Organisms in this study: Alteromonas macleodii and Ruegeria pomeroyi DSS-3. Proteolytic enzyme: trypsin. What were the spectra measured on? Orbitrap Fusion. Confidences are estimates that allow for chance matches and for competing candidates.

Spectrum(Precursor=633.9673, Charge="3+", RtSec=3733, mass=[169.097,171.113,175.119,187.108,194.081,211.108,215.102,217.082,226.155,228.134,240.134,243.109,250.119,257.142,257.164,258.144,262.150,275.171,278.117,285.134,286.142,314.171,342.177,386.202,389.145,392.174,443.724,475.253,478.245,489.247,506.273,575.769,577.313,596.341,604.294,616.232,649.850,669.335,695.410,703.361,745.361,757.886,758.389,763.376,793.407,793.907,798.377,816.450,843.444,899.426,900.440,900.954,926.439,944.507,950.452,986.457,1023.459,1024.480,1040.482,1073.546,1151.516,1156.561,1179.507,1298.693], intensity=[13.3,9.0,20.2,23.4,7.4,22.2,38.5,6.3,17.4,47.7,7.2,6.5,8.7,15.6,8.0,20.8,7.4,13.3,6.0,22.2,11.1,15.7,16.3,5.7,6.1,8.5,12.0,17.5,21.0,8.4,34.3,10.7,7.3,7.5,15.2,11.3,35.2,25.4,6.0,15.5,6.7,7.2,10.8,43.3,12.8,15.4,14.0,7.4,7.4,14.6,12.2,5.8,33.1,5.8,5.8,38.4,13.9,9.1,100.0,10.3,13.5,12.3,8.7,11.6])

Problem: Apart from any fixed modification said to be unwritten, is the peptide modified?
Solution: None to report.

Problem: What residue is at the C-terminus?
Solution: R, arginine.

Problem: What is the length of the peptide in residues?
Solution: 16 amino acid residues.

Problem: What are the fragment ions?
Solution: 175.119 y_1 +R; 506.273 y_4 +PAY; 669.335 y_5 +Y; 798.377 y_6 +E; 899.426 y_7 +T; 986.457 y_8 +S; 1156.561 y_10 +GI; 285.134 b_2 +HF; 616.232 b_5 +DTD; 489.247 y_4-NH3; 392.174 b_7-H2O^2; 257.142 a_2; 950.452 precursor^2; 240.134 int GIS-H2O; 258.144 int GIS

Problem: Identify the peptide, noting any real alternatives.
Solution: HFDTDKGISTEYPAYR - high, 99%
Further peaks fit a co-eluting peptide: VDVASEPKEQIVEAEQK, charge 3, m/z 633.66; its peaks: 215.102 b_2; 275.171 y_2; 314.171 b_3; 475.253 y_4; 604.294 y_5; 703.361 y_6; 816.450 y_7; 944.507 y_8; 1073.546 y_9; 1298.693 y_11